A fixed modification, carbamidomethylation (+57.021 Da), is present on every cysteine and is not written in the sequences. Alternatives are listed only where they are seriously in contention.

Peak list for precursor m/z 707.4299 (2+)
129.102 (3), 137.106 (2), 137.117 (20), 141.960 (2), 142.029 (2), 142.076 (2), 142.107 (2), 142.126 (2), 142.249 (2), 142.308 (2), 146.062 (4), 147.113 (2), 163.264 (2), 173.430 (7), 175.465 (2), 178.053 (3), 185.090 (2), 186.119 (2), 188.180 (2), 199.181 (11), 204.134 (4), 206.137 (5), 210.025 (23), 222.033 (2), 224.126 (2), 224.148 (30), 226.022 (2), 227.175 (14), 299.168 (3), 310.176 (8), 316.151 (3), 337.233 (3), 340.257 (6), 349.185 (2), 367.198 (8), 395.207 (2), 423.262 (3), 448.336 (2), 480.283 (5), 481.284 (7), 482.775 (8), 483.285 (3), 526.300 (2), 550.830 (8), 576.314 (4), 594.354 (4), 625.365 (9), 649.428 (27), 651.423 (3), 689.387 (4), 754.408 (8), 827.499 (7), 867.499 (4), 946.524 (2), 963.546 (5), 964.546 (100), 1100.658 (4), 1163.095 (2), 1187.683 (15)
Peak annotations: 299.168 [y3] | 526.300 [y5] | 625.365 [y6] | 754.408 [y7] | 867.499 [y8] | 964.546 [y9] | 482.775 [y9 2+] | 1100.658 [y10] | 550.830 [y10 2+] | 1187.683 [y11] | 594.354 [y11 2+] | 227.175 [b2] | 946.524 [y9-H2O] | 199.181 [a2] | 206.137 [internal SK(+8)-H2O] | 224.148 [internal SK(+8)] | 337.233 [internal LSK(+8)]
Candidates, best first:
  ILSK(+8)PIEVQVGGR(+10): high
Mods: a heavy SILAC label on K4 and a heavy SILAC label on R13
Chemical formula: C50[13C]12H110N12[15N]6O18
Calculated mass: 1412.8470 Da
Intensity explained: 53%
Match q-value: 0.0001
Taxon: Homo sapiens
Observed mass: 1412.845 Da

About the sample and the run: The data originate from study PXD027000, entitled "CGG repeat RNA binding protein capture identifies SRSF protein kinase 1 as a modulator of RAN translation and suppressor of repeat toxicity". The material is from Homo sapiens. Experimental condition: strain: HEK293T; material: cells; extract: FLAG pull-down of PP7-tagged RNA. Digested with trypsin. The instrument was Orbitrap Fusion, and the fragmentation method was HCD.